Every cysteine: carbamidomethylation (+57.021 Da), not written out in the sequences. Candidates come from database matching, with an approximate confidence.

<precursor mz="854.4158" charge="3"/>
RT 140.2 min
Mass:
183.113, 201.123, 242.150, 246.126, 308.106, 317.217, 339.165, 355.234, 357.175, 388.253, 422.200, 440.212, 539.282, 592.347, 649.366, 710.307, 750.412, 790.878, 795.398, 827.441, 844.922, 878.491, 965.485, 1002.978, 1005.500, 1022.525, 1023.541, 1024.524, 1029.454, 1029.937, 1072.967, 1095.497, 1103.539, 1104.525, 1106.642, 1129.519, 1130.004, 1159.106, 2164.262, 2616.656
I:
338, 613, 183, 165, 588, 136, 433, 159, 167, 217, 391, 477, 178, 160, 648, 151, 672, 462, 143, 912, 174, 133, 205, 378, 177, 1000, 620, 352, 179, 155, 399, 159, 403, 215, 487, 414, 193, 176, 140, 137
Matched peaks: y11 (1022.525); y8 (750.412); y7 (649.366); a2 (201.123); b4-H2O (440.212); b3-H2O (339.165); y19++ (1002.978); y4 (388.253); internal-AGI (242.150); b5-H2O (539.282); b9-H2O (1005.500); b3 (357.175); y6 (592.347); y3 (317.217)
Top candidate: EVQTVSEHIQN[Deamidated]CLGSQTGGFAGIK
Reliability: likely
Could also be: EVQTVSEHIQ[Deamidated]NCLGSQTGGFAGIK - unlikely
These differ only in where the modification sits.

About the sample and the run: organism=Homo sapiens. Recorded for this sample: strain: K562; treatment: none (nuclear proteome); extract: nuclear extract, FASP digest; method: label-free, SAX fractionation; fraction: SAX pH 6. Digest: trypsin. Precursor fragmentation: HCD.